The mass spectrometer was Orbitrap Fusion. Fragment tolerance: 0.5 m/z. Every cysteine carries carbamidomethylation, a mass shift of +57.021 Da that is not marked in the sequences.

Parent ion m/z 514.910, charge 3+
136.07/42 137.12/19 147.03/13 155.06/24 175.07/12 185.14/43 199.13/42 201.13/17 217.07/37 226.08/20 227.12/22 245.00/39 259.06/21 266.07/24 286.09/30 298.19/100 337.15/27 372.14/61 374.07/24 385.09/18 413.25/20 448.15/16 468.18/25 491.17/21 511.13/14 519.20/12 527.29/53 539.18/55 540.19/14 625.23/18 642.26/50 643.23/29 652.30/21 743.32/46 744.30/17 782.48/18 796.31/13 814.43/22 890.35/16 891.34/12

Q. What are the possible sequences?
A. LLDEEEATDNDLR(+10) - confident, 99%

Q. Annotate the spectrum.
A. 298.19: y2; 372.14: y6(2+); 527.29: y4; 642.26: y5; 743.32: y6; 185.14: y1; 199.13: a2; 814.43: y7; 227.12: b2; 413.25: y3; 625.23: y5-NH3; 744.30: y6 M+1

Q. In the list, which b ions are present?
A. b2.

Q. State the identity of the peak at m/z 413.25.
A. m/z 413.25 is assigned as y3, that is, the last 3 residues (DLR), charge 1+.

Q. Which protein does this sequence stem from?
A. Programmed cell death 6-interacting protein (PDCD6IP, Q8WUM4), residues 457 to 469.